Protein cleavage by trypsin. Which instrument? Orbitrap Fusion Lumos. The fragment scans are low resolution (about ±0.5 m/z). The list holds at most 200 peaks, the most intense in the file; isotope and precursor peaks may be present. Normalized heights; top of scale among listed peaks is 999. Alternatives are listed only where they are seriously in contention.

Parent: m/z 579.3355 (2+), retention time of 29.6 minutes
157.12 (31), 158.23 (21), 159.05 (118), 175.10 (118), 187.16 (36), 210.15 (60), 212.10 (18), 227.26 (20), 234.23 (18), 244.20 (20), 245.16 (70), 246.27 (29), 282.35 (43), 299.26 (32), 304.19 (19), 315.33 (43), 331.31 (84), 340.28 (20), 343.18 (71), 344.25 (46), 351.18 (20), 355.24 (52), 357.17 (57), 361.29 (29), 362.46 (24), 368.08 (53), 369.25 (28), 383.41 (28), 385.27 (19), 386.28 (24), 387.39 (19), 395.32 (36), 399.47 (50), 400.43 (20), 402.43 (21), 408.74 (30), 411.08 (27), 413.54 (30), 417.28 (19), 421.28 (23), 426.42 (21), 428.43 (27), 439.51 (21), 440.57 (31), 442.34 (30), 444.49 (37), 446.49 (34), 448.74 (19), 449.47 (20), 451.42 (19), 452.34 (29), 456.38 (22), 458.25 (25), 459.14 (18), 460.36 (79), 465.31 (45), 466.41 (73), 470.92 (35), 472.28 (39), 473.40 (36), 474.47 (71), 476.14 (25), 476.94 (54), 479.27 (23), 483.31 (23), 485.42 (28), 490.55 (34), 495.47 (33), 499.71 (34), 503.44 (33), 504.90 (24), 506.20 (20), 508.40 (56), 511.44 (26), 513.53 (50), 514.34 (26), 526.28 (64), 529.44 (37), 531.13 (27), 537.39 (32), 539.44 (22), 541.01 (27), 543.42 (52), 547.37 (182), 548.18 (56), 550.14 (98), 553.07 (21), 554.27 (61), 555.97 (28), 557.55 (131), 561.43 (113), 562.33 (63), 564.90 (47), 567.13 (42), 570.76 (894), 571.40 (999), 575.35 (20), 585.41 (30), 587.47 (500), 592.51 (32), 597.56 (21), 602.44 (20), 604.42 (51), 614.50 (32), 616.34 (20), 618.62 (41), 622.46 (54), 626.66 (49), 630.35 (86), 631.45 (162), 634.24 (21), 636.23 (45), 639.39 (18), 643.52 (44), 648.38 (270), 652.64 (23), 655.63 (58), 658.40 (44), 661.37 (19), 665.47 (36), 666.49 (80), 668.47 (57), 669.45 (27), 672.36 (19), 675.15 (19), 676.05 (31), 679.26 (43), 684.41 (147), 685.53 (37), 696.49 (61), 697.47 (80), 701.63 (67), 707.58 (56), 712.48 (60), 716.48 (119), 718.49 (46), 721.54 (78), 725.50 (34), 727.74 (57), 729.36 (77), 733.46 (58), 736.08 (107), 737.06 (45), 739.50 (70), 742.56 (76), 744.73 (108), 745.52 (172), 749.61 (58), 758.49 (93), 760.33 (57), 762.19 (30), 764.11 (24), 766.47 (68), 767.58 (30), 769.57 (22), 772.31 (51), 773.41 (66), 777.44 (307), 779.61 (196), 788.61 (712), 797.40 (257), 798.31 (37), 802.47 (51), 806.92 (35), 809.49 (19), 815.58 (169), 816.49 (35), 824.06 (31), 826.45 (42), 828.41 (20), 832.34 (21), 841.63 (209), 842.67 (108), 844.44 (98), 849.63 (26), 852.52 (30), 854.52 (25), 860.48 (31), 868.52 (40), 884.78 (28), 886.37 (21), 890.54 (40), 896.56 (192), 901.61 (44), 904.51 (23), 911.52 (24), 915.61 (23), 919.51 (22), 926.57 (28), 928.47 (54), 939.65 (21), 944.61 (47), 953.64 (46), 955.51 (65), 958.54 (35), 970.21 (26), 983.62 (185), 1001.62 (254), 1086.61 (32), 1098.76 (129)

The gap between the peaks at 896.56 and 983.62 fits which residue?
The gap is 87.06, which matches serine (S), residue mass 87.03.

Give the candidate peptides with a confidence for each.
RGEIDLIVSR, firm, 99%

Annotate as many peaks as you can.
175.10 -> y1 | 361.29 -> y3 | 587.47 -> y5 | 815.58 -> y7 | 944.61 -> y8 | 1001.62 -> y9 | 571.40 -> b5 | 684.41 -> b6 | 896.56 -> b8 | 983.62 -> b9 | 926.57 -> y8-H2O | 554.27 -> b5-NH3 | 666.49 -> b6-H2O | 570.76 -> parent-H2O++ | 816.49 -> y7 isotope

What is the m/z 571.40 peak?
m/z 571.40 is due to b5, that is, the first 5 residues (RGEID), charge 1+.

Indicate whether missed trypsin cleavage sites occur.
1 found, after R1.

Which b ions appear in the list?
b5, b6, b8 and b9.